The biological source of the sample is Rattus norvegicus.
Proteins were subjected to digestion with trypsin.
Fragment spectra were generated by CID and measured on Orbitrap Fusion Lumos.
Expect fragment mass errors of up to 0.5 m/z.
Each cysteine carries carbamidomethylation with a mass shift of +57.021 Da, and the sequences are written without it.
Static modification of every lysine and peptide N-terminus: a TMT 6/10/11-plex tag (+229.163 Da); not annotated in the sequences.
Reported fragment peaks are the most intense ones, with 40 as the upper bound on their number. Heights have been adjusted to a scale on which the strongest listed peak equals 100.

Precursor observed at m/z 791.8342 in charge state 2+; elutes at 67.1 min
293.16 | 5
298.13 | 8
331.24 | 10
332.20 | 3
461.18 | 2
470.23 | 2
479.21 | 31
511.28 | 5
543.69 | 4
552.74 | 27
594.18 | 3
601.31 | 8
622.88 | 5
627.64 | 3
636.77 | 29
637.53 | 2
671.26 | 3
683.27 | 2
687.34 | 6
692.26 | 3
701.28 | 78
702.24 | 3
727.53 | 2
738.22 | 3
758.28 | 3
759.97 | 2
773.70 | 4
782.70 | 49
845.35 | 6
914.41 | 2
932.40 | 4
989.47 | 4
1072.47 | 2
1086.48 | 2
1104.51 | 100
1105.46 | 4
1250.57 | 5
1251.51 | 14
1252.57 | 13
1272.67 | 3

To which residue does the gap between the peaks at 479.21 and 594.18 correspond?
It works out to 114.97, which fits aspartate (D) (residue mass 115.03).

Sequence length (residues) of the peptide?
Number of residues: 13.

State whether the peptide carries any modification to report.
No, there is none to report.

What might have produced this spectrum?
GSHCSSSGDPAEY [firm]

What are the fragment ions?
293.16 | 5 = y2-H2O
298.13 | 8 = unknown
331.24 | 10 = unknown
332.20 | 3 = unknown
461.18 | 2 = y4-H2O
470.23 | 2 = unknown
479.21 | 31 = y4
511.28 | 5 = b3
543.69 | 4 = unknown
552.74 | 27 = b9²⁺
594.18 | 3 = y5
601.31 | 8 = unknown
622.88 | 5 = unknown
627.64 | 3 = unknown
636.77 | 29 = b11²⁺
637.53 | 2 = unknown
671.26 | 3 = b4
683.27 | 2 = unknown
687.34 | 6 = unknown
692.26 | 3 = unknown
701.28 | 78 = b12²⁺
702.24 | 3 = unknown
727.53 | 2 = unknown
738.22 | 3 = y7
758.28 | 3 = b5
759.97 | 2 = unknown
773.70 | 4 = unknown
782.70 | 49 = precursor-H2O²⁺
845.35 | 6 = b6
914.41 | 2 = b7-H2O
932.40 | 4 = b7
989.47 | 4 = b8
1072.47 | 2 = y10
1086.48 | 2 = b9-H2O
1104.51 | 100 = b9
1105.46 | 4 = b9 iso1
1250.57 | 5 = unknown
1251.51 | 14 = unknown
1252.57 | 13 = unknown
1272.67 | 3 = b11